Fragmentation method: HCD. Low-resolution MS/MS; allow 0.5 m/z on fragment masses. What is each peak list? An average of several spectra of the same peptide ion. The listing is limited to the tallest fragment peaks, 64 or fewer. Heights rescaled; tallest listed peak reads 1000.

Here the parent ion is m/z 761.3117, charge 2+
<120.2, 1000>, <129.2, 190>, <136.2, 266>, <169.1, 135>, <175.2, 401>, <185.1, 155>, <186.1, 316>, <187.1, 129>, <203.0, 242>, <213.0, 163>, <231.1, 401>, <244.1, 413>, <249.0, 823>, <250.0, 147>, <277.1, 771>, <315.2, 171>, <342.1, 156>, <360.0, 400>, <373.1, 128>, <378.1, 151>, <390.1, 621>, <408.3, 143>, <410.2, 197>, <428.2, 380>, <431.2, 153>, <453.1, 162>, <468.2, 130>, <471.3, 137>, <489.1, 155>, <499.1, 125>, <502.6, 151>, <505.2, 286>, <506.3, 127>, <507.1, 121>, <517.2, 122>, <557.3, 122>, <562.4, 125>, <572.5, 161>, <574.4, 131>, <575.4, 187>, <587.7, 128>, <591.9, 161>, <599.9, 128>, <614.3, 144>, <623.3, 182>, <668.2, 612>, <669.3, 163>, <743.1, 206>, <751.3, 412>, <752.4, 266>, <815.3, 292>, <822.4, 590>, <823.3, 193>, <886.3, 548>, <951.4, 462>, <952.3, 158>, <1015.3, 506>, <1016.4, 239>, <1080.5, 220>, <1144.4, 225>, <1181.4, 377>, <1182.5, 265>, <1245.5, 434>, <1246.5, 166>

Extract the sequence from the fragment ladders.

From precursor m/z 761.3117 and charge 2+, the neutral mass comes to 1520.609 Da.

y-ion ladder, read starting at the C-terminus, from H2O plus a proton (19.018):
y1 175.2: +156.2 = R
y3 390.1: +214.9 = a gap that could be K/Q + S, or N + T
y4 505.2: +115.1 = D
y5 668.2: +163.0 = Y
y6 815.3: +147.1 = tentatively F, or M(+15.99)
y7 886.3: +71.0 = A
y8 1015.3: +129.0 = E
y9 1144.4: +129.1 = E
y10 1245.5: +101.1 = T
Difference between MH+ and the last y ion: 276.1 = a gap that could be E + F, or E + M(+15.99), or L/I + Y

Stepping through the b ions from the N-terminus, beginning from a proton (1.007):
b2 277.1: +276.1 = a gap that could be E + F, or E + M(+15.99), or L/I + Y
b3 378.1: +101.0 = T
b4 507.1: +129.0 = E

Partial sequence: <gap 276.1>TEEA<gap 147.1>YD<gap 214.9>R.

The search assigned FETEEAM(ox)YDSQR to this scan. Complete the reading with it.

276.1 = FE (calculated 276.111)
147.1 = M(ox) (calculated 147.035)
214.9 = SQ (calculated 215.091)
Whole peptide: calculated 1520.609 Da, measured 1520.609.

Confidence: 0.99
Interpreted peaks:
175.2,y1
390.1,y3
505.2,y4
668.2,y5
815.3,y6
408.3,y6^2
886.3,y7
1015.3,y8
1144.4,y9
1245.5,y10
623.3,y10^2
277.1,b2
378.1,b3
507.1,b4
373.1,y3-NH3
360.0,b3-H2O
489.1,b4-H2O
249.0,a2
506.3,y4 isotope
669.3,y5 isotope
1016.4,y8 isotope
1246.5,y10 isotope